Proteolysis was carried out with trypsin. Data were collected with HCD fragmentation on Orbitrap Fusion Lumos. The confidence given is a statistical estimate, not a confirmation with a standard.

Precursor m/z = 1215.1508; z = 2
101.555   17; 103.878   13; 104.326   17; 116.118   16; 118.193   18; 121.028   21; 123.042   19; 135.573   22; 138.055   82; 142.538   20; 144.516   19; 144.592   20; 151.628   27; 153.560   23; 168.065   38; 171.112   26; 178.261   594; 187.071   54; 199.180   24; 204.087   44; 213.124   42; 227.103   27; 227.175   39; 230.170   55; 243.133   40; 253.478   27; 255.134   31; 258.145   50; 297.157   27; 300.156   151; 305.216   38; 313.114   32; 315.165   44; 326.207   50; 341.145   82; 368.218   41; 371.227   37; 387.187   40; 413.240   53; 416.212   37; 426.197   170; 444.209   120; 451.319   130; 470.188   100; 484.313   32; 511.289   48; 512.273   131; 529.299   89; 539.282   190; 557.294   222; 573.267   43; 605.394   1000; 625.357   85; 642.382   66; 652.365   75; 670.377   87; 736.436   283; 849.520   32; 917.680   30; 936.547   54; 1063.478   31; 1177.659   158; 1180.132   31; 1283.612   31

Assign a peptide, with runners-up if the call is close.
1. SGLGELILPENEPGSSIMPGK[+304.2071] [99%]

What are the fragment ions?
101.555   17 ?; 103.878   13 ?; 104.326   17 ?; 116.118   16 ?; 118.193   18 ?; 121.028   21 ?; 123.042   19 ?; 135.573   22 ?; 138.055   82 ?; 142.538   20 ?; 144.516   19 ?; 144.592   20 ?; 151.628   27 ?; 153.560   23 ?; 168.065   38 ?; 171.112   26 int(GL); 178.261   594 ?; 187.071   54 int(GE); 199.180   24 int(LI-CO); 204.087   44 ?; 213.124   42 ?; 227.103   27 int(PE); 227.175   39 int(LI); 230.170   55 ?; 243.133   40 int(EL); 253.478   27 ?; 255.134   31 ?; 258.145   50 b(3); 297.157   27 b(4)-H2O; 300.156   151 int(LGE); 305.216   38 tag ion; 313.114   32 ?; 315.165   44 b(4); 326.207   50 ?; 341.145   82 int(PEN); 368.218   41 ?; 371.227   37 ?; 387.187   40 ?; 413.240   53 int(LGEL); 416.212   37 a(5); 426.197   170 b(5)-H2O; 444.209   120 b(5); 451.319   130 y(1); 470.188   100 int(PENE); 484.313   32 ?; 511.289   48 ?; 512.273   131 ?; 529.299   89 a(6); 539.282   190 b(6)-H2O; 557.294   222 b(6); 573.267   43 int(PGSSIM); 605.394   1000 y(3); 625.357   85 ?; 642.382   66 a(7); 652.365   75 b(7)-H2O; 670.377   87 b(7); 736.436   283 y(4); 849.520   32 y(5); 917.680   30 ?; 936.547   54 y(6); 1063.478   31 ?; 1177.659   158 y(9); 1180.132   31 ?; 1283.612   31 ?

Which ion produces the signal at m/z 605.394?
It is y(3) at m/z 605.394: the last 3 residues (PGK), charge 1+.